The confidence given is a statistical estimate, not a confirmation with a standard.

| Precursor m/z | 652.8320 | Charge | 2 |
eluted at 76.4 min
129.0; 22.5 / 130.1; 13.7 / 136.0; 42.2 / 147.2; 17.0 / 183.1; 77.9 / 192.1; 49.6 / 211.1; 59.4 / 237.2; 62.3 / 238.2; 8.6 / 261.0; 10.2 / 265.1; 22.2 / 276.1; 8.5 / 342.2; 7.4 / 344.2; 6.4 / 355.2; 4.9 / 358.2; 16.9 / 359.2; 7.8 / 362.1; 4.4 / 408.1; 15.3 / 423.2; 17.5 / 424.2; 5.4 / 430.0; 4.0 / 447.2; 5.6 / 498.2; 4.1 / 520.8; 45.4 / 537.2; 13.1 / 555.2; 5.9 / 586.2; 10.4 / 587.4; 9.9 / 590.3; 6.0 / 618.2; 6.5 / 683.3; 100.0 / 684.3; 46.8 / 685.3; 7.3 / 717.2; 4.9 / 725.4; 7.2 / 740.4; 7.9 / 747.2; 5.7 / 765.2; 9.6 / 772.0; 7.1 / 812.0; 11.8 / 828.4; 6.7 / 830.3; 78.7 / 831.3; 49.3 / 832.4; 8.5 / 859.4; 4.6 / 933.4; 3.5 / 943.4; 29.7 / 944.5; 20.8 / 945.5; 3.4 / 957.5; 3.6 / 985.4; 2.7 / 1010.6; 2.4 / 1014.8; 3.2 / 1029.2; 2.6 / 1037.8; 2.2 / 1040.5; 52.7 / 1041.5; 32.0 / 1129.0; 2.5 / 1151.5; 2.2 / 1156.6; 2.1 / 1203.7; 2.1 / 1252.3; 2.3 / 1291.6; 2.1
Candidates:
1. YTPLFPYFEK | 0.99
Modified residues: none; Monoisotopic mass: 1303.6489 Da; Precursor neutral mass: 1303.649 Da
Annotated peaks:
mz,ion
683.3,y5
830.3,y6
237.2,a2
1040.5,y8
831.3,y6 isotope
684.3,y5 isotope
520.8,y8²⁺
1041.5,y8 isotope
943.4,y7
129.0,y1-H2O
265.1,b2
944.5,y7 isotope
423.2,y3
147.2,y1
586.2,y4
276.1,y2
342.2,y5²⁺
344.2,b3-H2O
447.2,a4
424.2,y3 isotope
362.1,b3

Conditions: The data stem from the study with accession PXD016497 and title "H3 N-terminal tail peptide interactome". Taxon: Xenopus laevis. The protein sample was treated with trypsin for digestion. Precursors were fragmented using HCD; instrument: Orbitrap Fusion. Low-resolution MS/MS; allow 0.5 m/z on fragment masses.